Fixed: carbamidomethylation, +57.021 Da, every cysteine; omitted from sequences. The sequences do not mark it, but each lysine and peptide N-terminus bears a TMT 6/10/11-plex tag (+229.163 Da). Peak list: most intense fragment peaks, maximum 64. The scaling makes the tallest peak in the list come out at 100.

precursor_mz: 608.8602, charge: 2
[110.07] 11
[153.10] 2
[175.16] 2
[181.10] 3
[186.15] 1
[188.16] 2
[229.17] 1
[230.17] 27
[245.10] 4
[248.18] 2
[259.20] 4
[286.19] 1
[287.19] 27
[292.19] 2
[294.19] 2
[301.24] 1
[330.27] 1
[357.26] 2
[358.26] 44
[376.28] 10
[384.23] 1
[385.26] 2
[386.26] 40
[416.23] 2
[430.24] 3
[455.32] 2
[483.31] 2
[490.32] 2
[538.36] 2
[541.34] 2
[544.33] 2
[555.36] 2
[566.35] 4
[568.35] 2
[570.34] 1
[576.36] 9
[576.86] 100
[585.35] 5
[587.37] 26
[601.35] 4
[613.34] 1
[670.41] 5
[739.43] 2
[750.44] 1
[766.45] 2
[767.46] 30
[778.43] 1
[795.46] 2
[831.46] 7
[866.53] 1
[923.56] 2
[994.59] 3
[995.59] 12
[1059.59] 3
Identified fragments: 376.28 [y1 +K] | 490.32 [y2 +N] | 587.37 [y3 +P] | 831.46 [y5 +PM[+15.9949]] | 416.23 [y5(2+)] | 287.19 [b1 +G] | 386.26 [b2 +V] | 483.31 [b3 +P] | 570.34 [y3-NH3] | 670.41 [y4-CH4SO] | 767.46 [y5-CH4SO] | 384.23 [y5-CH4SO(2+)] | 866.53 [y6-CH4SO] | 566.35 [b4-CH4SO] | 259.20 [a1] | 358.26 [a2] | 455.32 [a3] | 576.86 [precursor-CH4SO(2+)] | 230.17 [cleaved tag]
First choice: GVPM[+15.9949]PNK
Probability correct: 0.99
Chemical formula: C48[13C]8H95N11[15N]2O14S
Theoretical neutral mass: 1215.7051 Da
Cleavages seen: 6 of 6
Protein match: Alpha-2-macroglobulin (A2M, Q7SIH1)
Taxon: Bos taurus

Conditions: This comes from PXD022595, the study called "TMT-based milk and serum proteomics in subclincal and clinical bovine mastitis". This sample is of Bos taurus origin. BCA protein assay; 35 µg protein reduced (DTT), alkylated (IAA), acetone-precipitated, trypsin-digested; TMT sixplex labelling with pooled internal standard; DDA LC-MS/MS on Q Exactive. Recorded for this sample: material: serum. Peptides were generated by digestion with trypsin. For these measurements the instrument was Q Exactive.